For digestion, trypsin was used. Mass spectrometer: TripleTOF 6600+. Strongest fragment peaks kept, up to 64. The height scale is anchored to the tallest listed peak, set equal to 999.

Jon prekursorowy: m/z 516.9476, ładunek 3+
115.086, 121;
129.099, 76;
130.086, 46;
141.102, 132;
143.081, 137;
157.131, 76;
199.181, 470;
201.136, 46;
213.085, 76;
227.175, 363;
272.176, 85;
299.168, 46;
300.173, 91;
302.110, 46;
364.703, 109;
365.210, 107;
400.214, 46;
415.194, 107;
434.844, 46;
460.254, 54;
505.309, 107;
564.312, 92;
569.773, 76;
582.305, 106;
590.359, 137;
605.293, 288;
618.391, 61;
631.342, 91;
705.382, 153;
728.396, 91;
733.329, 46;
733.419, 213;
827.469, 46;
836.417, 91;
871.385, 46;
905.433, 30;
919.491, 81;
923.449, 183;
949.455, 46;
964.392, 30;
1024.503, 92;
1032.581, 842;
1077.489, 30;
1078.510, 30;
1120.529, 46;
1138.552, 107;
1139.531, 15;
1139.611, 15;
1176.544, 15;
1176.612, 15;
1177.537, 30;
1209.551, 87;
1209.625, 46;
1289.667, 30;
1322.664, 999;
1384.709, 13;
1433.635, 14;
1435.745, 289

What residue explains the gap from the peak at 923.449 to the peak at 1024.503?
Gap: 101.054 | Match: threonine (T) | Residue mass: 101.048

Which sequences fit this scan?
ILIANTSMDTDKVK
ID confidence: secure, 99%

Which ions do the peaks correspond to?
m/z 590.359: y5
m/z 705.382: y6 +D
m/z 836.417: y7 +M
m/z 923.449: y8 +S
m/z 1024.503: y9 +T
m/z 1138.552: y10 +N
m/z 569.773: y10(2+)
m/z 605.293: y11(2+) +A
m/z 1322.664: y12 +I
m/z 1435.745: y13 +L
m/z 227.175: b2 +IL
m/z 130.086: y1-NH3
m/z 905.433: y8-H2O
m/z 1120.529: y10-H2O
m/z 1384.709: b13-H2O
m/z 199.181: a2

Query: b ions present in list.
b2.